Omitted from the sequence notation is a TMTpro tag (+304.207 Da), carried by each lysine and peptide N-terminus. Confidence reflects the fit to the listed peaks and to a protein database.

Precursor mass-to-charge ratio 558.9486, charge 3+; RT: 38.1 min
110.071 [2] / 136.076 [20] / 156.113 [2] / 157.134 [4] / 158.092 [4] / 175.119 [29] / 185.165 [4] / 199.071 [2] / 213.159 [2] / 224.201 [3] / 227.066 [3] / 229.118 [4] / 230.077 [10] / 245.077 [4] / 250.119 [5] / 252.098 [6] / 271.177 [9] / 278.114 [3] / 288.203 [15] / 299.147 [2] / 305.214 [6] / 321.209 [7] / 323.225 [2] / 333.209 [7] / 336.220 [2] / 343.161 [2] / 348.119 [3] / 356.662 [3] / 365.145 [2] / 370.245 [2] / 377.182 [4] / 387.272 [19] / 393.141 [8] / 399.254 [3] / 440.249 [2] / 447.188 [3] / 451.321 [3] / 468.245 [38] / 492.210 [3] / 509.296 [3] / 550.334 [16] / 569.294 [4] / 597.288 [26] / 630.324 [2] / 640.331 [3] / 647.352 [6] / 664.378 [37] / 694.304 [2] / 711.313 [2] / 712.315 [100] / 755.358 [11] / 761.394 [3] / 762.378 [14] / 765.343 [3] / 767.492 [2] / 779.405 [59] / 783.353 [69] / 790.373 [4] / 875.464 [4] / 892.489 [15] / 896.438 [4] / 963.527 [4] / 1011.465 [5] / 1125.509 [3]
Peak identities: 175.119 y1 +R | 288.203 y2 +I | 387.272 y3 +V | 550.334 y4 +Y | 664.378 y5 +N | 779.405 y6 +D | 892.489 y7 +L | 963.527 y8 +A | 468.245 b1 +M[Dioxidation] | 597.288 b2 +E | 712.315 b3 +D | 783.353 b4 +A | 896.438 b5 +L | 1011.465 b6 +D | 1125.509 b7 +N | 158.092 y1-NH3 | 271.177 y2-NH3 | 370.245 y3-NH3 | 647.352 y5-NH3 | 761.394 y6-H2O | 762.378 y6-NH3 | 875.464 y7-NH3 | 694.304 b3-H2O | 765.343 b4-H2O | 440.249 a1 | 569.294 a2 | 755.358 a4 | 185.165 int(VI-CO) | 213.159 int(VI) | 227.066 int(ED-H2O) | 229.118 int(LD) | 230.077 int(DN) | 245.077 int(ED) | 250.119 int(NY-CO) | 278.114 int(NY) | 343.161 int(LDN) | 377.182 int(NYV) | 393.141 int(DNY) | 492.210 int(DNYV) | 136.076 imm. Y | 305.214 cleaved tag
Best match: M[Dioxidation]EDALDNYVIR
P(correct): 90%
PTMs: dioxidation on M1
Formula: C65[13C]7H116N16[15N]2O25S
Calculated monoisotopic mass: 1673.8255 Da
Mass error: -0.9 ppm
Bond coverage: 10 of 10
Taxon: Mus musculus

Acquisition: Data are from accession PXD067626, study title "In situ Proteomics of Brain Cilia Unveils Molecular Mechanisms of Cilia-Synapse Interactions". Sample source (organism): Mus musculus. Recorded for this sample: extract: streptavidin-enriched biotinylated proteins; fraction: fraction 3. Digest: trypsin. MS/MS fragmentation: HCD.